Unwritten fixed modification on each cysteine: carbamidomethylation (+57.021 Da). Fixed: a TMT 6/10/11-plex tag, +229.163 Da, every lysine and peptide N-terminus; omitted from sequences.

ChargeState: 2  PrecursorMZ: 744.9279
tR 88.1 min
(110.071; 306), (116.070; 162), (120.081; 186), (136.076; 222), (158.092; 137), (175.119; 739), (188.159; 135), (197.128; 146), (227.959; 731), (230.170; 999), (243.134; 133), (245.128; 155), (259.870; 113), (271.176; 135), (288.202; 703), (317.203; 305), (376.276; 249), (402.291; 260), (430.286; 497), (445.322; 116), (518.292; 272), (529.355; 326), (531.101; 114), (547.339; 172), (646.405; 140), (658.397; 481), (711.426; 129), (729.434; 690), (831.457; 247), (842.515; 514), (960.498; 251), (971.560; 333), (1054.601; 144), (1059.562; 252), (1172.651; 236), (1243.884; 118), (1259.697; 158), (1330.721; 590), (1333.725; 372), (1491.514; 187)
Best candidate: SIVEALETEIR
Match probability: 99%
Alternative assignments: none
PTMs: only the fixed ones
Monoisotopic mass: 1487.8398 Da
Error: +1.0 ppm
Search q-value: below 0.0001
Protein match: Short stop, isoform H (shot, A1Z9J3)
Residues: 500-510
Taxon: Drosophila melanogaster
Observed mass: 1487.841 Da
Order not fixed by the main ion series: T8-E9
Assigned peaks:
y1-17	158.092
y1	175.119
cleaved tag	230.170
internal LE	243.134
y2-17	271.176
y2	288.202
b1	317.203
a2	402.291
b2	430.286
y4	518.292
b3	529.355
b4	658.397
b5-18	711.426
b5	729.434
y7	831.457
b6	842.515
y8	960.498
b7	971.560
b8-18	1054.601
y9	1059.562
y10	1172.651

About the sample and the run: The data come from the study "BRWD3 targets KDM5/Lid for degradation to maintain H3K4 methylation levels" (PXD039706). Sample: Drosophila melanogaster. 18-24 h embryos lysed in NP40 buffer; anti-HA magnetic bead IP; methanol/chloroform precipitation, trypsin digestion, TMT10plex labelling, pooled; MudPIT (C18/SCX) nanoLC-MS/MS with data-dependent HCD on Orbitrap. Digestion was done with trypsin. Acquired on Orbitrap Fusion with HCD.